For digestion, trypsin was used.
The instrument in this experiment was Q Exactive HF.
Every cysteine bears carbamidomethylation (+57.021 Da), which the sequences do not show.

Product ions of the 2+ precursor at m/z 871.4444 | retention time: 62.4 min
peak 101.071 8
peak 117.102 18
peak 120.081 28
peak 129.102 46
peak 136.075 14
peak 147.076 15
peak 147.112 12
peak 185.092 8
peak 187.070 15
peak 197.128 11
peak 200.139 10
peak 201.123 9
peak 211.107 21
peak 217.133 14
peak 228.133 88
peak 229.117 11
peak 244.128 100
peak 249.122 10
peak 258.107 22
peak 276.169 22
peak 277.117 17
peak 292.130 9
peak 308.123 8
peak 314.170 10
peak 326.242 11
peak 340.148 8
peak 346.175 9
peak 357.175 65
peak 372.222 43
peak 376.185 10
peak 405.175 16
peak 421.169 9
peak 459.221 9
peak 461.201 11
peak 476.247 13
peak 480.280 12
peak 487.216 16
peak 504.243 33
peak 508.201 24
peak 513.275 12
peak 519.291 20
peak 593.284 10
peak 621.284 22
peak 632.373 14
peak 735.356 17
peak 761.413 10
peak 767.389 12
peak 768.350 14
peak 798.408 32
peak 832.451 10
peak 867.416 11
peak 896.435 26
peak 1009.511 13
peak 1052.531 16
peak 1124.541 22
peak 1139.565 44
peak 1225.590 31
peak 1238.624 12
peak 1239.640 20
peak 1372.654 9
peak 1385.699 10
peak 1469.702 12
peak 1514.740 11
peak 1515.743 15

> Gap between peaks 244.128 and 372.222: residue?
Measured gap 128.094 versus residue mass 128.095: a match to lysine (K).

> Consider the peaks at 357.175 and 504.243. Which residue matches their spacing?
The gap is 147.068, which matches phenylalanine (F), residue mass 147.068.

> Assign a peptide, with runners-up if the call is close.
VQEFVSGYAEIFKPQ - 99%

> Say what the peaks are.
| m/z | ion |
|---|---|
| 101.071 | imm(Q) |
| 120.081 | imm(F) |
| 136.075 | imm(Y) |
| 147.076 | y1+ |
| 200.139 | a2+ |
| 211.107 | b2-NH3+ |
| 228.133 | b2+ |
| 244.128 | y2+ |
| 249.122 | internal EF-CO |
| 258.107 | internal QE |
| 276.169 | internal FK |
| 277.117 | internal EF |
| 292.130 | internal GYA |
| 308.123 | internal SGY |
| 314.170 | internal AEI |
| 340.148 | b3-NH3+ |
| 357.175 | b3+ |
| 372.222 | y3+ |
| 376.185 | internal EFV |
| 405.175 | internal QEF |
| 421.169 | internal GYAE |
| 476.247 | a4+ |
| 487.216 | b4-NH3+ |
| 504.243 | b4+ |
| 519.291 | y4+ |
| 632.373 | y5+ |
| 761.413 | y6+ |
| 798.408 | b14++ |
| 832.451 | y7+ |
| 1052.531 | y9+ |
| 1139.565 | y10+ |
| 1238.624 | y11+ |
| 1385.699 | y12+ |
| 1514.740 | y13+ |
| 1515.743 | y13+ isotope |

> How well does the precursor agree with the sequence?
Using the theoretical m/z of 871.4434, one obtains an error of +1.1 ppm.